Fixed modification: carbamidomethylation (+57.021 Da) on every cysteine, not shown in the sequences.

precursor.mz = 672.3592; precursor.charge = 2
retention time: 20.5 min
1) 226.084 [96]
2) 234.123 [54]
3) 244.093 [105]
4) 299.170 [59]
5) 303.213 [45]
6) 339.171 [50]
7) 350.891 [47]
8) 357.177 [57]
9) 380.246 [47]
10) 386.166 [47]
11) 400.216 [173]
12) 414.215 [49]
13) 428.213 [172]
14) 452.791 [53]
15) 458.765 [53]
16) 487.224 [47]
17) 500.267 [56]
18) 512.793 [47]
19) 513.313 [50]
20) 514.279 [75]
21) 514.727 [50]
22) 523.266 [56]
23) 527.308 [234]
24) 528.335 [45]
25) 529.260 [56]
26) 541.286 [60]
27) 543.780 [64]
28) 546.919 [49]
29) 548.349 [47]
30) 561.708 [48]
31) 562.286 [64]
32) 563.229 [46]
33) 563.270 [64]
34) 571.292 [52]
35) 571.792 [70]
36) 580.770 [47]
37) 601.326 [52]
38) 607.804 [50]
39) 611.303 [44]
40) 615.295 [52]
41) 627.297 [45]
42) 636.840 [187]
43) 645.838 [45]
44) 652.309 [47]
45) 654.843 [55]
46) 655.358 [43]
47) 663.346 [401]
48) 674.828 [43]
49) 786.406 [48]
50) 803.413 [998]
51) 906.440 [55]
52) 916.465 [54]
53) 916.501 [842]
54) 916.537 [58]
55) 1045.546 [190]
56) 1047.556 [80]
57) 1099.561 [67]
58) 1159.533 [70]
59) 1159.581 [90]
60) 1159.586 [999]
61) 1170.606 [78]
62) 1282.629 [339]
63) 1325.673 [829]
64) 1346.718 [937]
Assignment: ALNELEFSHKR (99%)
Formula: C59H94N18O18 | Calculated monoisotopic mass: 1342.6993 Da | Share of listed intensity explained: 52% | Cleavages seen: 7 of 10 | Protein's organism: Caulobacter vibrioides | Order taken from the database: E6-F7, S8-H9, K10-R11
What each peak is:
- 1159.586: y9
- 803.413: y6
- 916.501: y7
- 663.346: p-H2O(2+)
- 527.308: y4
- 1045.546: y8
- 636.840: y10(2+)
- 400.216: a4
- 428.213: b4
- 244.093: int(NE)
- 226.084: int(NE-H2O)
- 514.279: y8-H2O(2+)
- 571.792: y9-NH3(2+)
- 299.170: b3
- 357.177: int(LNE)
- 523.266: y8(2+)
- 571.292: y9-H2O(2+)
- 303.213: y2

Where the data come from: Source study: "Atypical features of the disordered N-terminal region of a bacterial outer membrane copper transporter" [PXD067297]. The sample was prepared from Caulobacter vibrioides NA1000. The sample: strain: NA1000; medium: PYE. Digestion: trypsin. Instrument: timsTOF Pro.